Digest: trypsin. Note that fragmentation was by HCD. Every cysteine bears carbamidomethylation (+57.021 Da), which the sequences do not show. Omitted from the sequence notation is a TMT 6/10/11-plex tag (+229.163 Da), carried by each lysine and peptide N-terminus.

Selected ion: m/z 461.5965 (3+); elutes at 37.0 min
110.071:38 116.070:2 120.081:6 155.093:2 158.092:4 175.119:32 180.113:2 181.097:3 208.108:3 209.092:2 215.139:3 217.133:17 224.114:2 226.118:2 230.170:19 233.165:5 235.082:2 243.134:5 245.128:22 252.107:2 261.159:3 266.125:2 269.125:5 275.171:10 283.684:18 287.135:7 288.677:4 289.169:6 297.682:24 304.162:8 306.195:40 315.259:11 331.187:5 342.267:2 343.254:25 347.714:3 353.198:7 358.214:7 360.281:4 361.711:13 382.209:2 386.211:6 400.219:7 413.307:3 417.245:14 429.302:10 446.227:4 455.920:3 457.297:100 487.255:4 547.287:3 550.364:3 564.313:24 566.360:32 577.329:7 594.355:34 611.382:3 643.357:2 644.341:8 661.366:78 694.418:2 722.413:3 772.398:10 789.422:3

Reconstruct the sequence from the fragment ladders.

Precursor m/z 461.5965 at 3+ works out to 1381.768 Da neutral mass.

y ladder from the C-terminus, baseline water + proton = 19.018:
y1 175.119: +156.101 = R
y2 304.162: +129.043 = E
y3 417.245: +113.083 = L/I
y4 564.313: +147.068 = F
y5 661.366: +97.053 = P
y6 789.422: +128.056 = Q
MH+ exceeds the last y ion by 593.35, corresponding to residues left unassigned

b series, reading in from the N-terminus, initial value a proton (1.007):
b1 343.254: +342.247 = L/I with the terminal +229.16
b2 457.297: +114.043 = N
b3 594.355: +137.058 = H
b4 722.413: +128.058 = Q

INHQPFLER is the matched peptide, and its calculated mass is 1381.767 Da. The ladders do not distinguish L from I.

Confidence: near certain
What each peak is: 110.071 [immonium H]; 120.081 [immonium F]; 158.092 [y1-NH3+]; 175.119 [y1+]; 215.139 [LE-CO internal]; 217.133 [PF-CO internal]; 224.114 [NH-CO internal]; 226.118 [QP internal]; 230.170 [intact tag]; 233.165 [FL-CO internal]; 243.134 [LE internal]; 245.128 [PF internal]; 252.107 [NH internal]; 261.159 [FL internal]; 266.125 [HQ internal]; 287.135 [y2-NH3+]; 288.677 [b3-H2O++]; 289.169 [b3-NH3++]; 297.682 [b3++]; 304.162 [y2+]; 315.259 [a1+]; 331.187 [y5++]; 343.254 [b1+]; 353.198 [b4-NH3++]; 358.214 [PFL internal]; 361.711 [b4++]; 386.211 [y6-H2O++]; 400.219 [y3-NH3+]; 417.245 [y3+]; 429.302 [a2+]; 455.920 [precursor-NH3+++]; 457.297 [b2+]; 487.255 [PFLE internal]; 547.287 [y4-NH3+]; 564.313 [y4+]; 566.360 [a3+]; 577.329 [b3-NH3+]; 594.355 [b3+]; 643.357 [y5-H2O+]; 644.341 [y5-NH3+]; 661.366 [y5+]; 694.418 [a4+]; 722.413 [b4+]; 772.398 [y6-NH3+]; 789.422 [y6+]